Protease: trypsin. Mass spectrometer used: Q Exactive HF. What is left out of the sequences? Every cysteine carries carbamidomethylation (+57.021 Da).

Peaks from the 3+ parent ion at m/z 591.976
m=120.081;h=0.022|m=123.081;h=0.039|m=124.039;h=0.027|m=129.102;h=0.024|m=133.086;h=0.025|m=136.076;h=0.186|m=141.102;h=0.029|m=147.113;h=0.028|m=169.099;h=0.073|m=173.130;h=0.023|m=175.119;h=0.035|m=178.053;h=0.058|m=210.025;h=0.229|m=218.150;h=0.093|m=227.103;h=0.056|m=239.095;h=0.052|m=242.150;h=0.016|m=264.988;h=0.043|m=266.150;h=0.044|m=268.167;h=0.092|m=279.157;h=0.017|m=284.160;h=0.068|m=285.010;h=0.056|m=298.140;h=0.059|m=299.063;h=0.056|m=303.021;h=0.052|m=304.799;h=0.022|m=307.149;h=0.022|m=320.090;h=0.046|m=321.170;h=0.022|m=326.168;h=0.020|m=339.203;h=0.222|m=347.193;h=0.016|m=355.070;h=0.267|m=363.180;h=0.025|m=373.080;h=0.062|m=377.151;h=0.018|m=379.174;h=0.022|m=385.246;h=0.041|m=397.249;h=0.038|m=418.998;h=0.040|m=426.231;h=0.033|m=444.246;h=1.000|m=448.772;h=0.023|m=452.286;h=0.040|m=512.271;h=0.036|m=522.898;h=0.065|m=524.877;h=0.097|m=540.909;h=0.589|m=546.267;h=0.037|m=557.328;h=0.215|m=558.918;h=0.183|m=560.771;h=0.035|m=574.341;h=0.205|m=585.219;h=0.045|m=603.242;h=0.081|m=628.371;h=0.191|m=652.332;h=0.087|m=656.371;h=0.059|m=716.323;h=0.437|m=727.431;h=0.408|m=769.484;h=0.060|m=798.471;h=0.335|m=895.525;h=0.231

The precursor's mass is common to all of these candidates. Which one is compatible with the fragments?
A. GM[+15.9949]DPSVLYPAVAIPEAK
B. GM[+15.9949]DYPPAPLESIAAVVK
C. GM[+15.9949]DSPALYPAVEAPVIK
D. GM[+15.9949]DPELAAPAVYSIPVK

Choice A, GM[+15.9949]DPSVLYPAVAIPEAK. The matched b and y ions number 12 for A, 3 for B, 2 for C and 2 for D.

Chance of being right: 0.99
Marked peaks: [(129.102, "y_1-H2O"), (136.076, "imm(Y)"), (141.102, "int(PA-CO)"), (147.113, "y_1"), (169.099, "int(PA)"), (218.150, "y_2"), (227.103, "int(PE)"), (242.150, "int(AVA)"), (266.150, "int(PSV-H2O)"), (268.167, "int(PAV)"), (284.160, "int(PSV)"), (298.140, "int(PEA)"), (320.090, "b_3"), (339.203, "int(PAVA)"), (347.193, "y_3"), (426.231, "y_4-H2O"), (444.246, "y_4"), (452.286, "int(PAVAI)"), (557.328, "y_5"), (603.242, "b_6"), (628.371, "y_6"), (652.332, "b_7-CH4SO"), (716.323, "b_7"), (727.431, "y_7"), (798.471, "y_8"), (895.525, "y_9")]